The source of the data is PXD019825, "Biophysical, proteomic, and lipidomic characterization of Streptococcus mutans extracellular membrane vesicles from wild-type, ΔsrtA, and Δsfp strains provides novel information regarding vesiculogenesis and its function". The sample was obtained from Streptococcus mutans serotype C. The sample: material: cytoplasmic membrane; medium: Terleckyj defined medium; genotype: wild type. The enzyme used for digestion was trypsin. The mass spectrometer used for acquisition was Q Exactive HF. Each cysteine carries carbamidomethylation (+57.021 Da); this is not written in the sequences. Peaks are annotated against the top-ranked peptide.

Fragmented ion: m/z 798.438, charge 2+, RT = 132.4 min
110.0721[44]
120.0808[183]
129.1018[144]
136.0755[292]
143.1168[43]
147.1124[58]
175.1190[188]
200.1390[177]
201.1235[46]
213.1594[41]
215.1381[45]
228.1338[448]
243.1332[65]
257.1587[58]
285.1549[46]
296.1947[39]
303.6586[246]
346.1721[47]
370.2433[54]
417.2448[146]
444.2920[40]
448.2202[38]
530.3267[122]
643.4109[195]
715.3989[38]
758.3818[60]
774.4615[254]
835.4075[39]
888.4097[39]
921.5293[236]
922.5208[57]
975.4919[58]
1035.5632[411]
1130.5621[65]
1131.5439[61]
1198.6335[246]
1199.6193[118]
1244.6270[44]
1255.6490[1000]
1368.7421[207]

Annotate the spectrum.
175.12 = y1 +R, 417.24 = y3 +LE, 530.33 = y4 +L, 643.41 = y5 +L, 774.46 = y6 +M, 921.53 = y7 +F, 1035.56 = y8 +N, 1198.63 = y9 +Y, 1255.65 = y10 +G, 1368.74 = y11 +L, 228.13 = b3 +GGI, 200.14 = a3, 215.14 = int LE-CO, 243.13 = int LE, 448.22 = int LGYN, 120.08 = imm(F), 136.08 = imm(Y)

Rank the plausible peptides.
GGILGYNFMLLLER (0.99)

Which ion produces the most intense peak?
That's y10 at m/z 1255.6490, in other words the last 10 residues (GYNFMLLLER), charge 1+.